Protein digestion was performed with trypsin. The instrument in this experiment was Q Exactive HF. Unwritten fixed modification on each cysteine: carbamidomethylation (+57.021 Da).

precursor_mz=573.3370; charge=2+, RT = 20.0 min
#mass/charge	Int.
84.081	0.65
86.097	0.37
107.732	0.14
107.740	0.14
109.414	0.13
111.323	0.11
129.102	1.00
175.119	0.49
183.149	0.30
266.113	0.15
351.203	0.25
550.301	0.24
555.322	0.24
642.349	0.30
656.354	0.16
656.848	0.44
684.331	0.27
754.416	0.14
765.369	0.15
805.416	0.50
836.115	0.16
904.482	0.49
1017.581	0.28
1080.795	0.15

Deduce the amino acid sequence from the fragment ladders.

The precursor is at m/z 573.3370, its charge is 2+, and its neutral mass is 1144.659 Da.

The y series goes from the C-terminus, and its starting value is water plus a proton (19.018):
y1 175.119: +156.101 = R
y? 555.322: +380.203 = residues not identified by this step
y? 642.349: +87.027 = S
y? 805.416: +163.067 = Y
y? 904.482: +99.066 = V
y? 1017.581: +113.099 = L/I
From: last y ion; to: whole peptide (MH+); difference: 128.09 = K

From these steps alone: KLVYS{380.203}R. Any L could be I.

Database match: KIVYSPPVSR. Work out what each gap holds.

The gap of 380.203 is PPVS, calculated 380.206.
The peptide's calculated mass is 1144.660 Da.

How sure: secure, 99%
Fragment assignments: 175.12 [y1]; 555.32 [y5]; 642.35 [y6]; 805.42 [y7]; 904.48 [y8]; 1017.58 [y9]; 84.08 [imm K-NH3]; 86.10 [imm L/I]